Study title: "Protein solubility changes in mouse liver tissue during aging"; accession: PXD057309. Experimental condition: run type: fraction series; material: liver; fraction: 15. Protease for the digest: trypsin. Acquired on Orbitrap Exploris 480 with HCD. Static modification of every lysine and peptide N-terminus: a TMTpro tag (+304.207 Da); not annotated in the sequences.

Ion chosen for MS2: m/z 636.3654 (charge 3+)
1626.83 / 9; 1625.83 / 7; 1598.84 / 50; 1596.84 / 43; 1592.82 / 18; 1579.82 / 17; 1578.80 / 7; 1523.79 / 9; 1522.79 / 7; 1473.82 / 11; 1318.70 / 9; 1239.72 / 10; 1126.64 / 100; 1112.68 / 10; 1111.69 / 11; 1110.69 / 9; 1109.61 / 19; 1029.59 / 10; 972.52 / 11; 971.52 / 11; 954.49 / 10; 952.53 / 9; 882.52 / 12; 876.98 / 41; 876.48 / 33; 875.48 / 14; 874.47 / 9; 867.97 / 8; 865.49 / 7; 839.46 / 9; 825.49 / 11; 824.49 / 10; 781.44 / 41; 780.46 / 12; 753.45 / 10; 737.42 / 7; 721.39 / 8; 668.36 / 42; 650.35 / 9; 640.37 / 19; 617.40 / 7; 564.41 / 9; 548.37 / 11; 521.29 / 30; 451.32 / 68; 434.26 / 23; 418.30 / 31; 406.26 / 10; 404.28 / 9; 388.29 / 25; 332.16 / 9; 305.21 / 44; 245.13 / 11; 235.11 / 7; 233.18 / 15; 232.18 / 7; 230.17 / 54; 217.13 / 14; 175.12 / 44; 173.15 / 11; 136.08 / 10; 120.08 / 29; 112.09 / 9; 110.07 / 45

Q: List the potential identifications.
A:
#1 ESFLPFSMGKR	very high

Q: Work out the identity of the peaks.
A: 112.09 imm(R-NH3), 120.08 imm(F), 175.12 y1, 305.21 whole tag, 332.16 int PFS, 406.26 a1, 434.26 b1, 521.29 b2, 640.37 a3, 650.35 b3-H2O, 668.36 b3, 737.42 y10^2+, 753.45 a4, 781.44 b4, 865.49 y5-NH3, 882.52 y5, 952.53 int PFSMGK, 1029.59 y6, 1109.61 y7-NH3, 1126.64 y7, 1239.72 y8, 1473.82 y10

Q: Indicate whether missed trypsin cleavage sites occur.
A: 1 found, after K10.